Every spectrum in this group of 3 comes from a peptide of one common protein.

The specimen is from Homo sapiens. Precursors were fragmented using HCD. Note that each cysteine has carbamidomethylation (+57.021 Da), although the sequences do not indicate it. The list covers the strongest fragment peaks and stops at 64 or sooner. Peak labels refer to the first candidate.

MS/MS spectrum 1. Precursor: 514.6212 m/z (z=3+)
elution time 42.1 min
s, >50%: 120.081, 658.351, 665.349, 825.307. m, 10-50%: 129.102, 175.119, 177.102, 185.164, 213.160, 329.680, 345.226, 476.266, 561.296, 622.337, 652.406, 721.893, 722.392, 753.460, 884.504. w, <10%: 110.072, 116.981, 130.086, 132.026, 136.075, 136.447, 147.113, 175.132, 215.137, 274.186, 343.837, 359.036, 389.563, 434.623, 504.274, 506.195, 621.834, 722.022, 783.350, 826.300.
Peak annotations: y1 = 175.119 | y4 = 504.274 | y5 = 561.296 | y6 = 658.351 | y6^2 = 329.680 | y11^2 = 621.834 | y12^2 = 665.349 | y13^2 = 721.893 | b2 = 213.160 | b7 = 753.460 | b8 = 884.504 | a2 = 185.164 | y11^2 13C = 622.337 | y13^2 13C = 722.392
Possible identities:
#1 VLSPRSLMPGSLER - high, 99%

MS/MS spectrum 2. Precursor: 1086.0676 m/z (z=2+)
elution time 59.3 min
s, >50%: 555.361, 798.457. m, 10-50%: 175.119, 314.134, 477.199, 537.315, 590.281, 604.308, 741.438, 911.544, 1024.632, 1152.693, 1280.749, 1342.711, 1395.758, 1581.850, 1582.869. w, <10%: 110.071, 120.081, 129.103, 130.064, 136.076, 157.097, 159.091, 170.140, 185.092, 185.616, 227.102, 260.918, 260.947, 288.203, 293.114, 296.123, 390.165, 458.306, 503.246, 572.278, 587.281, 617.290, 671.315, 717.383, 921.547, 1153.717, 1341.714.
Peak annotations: y1 = 175.119 | y2 = 288.203 | y4 = 458.306 | y5 = 555.361 | y6 = 741.438 | y7 = 798.457 | y8 = 911.544 | y9 = 1024.632 | y10 = 1152.693 | y11 = 1280.749 | y12 = 1395.758 | y13 = 1581.850 | b2 = 185.092 | b3 = 314.134 | b4 = 477.199 | b5 = 590.281 | b3-H2O = 296.123 | b5-H2O = 572.278 | a2 = 157.097 | internal PE = 227.102 | internal EY = 293.114 | internal PEY = 390.165 | internal PEYL = 503.246 | imm Y = 136.076 | imm W = 159.091
Possible identities:
#1 SPEYLWDQQLLGWPAVLR - high, 99%

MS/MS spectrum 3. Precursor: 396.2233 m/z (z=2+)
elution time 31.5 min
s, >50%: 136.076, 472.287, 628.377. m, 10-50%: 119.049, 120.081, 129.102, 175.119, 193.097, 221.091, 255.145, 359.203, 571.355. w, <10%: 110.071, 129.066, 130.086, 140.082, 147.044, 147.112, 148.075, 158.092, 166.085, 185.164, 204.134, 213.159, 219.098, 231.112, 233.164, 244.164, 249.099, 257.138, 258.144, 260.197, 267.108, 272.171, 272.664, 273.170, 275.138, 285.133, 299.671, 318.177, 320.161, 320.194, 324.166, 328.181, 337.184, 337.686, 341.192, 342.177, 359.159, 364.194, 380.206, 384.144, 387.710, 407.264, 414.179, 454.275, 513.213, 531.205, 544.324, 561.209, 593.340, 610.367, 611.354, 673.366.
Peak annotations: y1 = 175.119 | y2 = 272.171 | y3 = 359.203 | y4 = 472.287 | y5 = 571.355 | y6 = 628.377 | b2 = 221.091 | b3 = 320.161 | y1-NH3 = 158.092 | y2-NH3 = 255.145 | y3-H2O = 341.192 | y3-NH3 = 342.177 | y4-H2O = 454.275 | y6-H2O = 610.367 | y6-NH3 = 611.354 | a2 = 193.097 | prec-NH3^2 = 387.710 | internal VL-CO = 185.164 | internal VL = 213.159 | imm Y = 136.076
Possible identities:
#1 YGVLSPR - high, 99%

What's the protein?
Histo-blood group ABO system transferase (ABO, P16442).

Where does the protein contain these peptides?
YGVLSPR (34-40), VLSPRSLMPGSLER (36-49), SPEYLWDQQLLGWPAVLR (320-337).

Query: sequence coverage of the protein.
The coverage comes to 34 of 354 residues, or 10%.